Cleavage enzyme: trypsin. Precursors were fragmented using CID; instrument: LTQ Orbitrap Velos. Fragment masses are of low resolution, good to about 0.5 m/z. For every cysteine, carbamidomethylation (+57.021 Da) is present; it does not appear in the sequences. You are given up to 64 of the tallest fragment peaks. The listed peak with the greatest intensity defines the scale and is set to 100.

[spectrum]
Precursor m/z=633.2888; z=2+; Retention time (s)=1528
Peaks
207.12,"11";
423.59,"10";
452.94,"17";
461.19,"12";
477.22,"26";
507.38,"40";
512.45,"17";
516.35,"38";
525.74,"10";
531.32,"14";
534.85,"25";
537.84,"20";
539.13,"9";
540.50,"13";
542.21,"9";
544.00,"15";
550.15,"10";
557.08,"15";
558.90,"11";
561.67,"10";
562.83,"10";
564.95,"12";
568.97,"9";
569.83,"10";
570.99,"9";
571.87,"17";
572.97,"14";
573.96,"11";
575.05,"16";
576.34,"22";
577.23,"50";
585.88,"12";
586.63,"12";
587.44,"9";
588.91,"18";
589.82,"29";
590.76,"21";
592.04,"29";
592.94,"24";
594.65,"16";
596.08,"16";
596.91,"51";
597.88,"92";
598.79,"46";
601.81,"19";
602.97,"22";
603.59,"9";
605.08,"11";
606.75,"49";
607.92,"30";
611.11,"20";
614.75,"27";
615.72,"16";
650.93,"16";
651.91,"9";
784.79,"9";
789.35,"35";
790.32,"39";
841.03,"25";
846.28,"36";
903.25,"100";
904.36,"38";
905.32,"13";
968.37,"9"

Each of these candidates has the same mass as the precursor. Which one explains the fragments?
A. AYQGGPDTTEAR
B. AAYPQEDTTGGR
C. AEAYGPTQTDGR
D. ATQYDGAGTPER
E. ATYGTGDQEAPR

Option: A; peptide: AYQGGPDTTEAR.

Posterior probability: 0.99
Fragment annotation: 207.12: a_2+ | 477.22: b_5+ | 516.35: y_10++ | 577.23: y_5+ | 597.88: y_11++ | 789.35: y_7+ | 790.32: b_8+ | 846.28: y_8+ | 903.25: y_9+ | 904.36: y_9+ M+1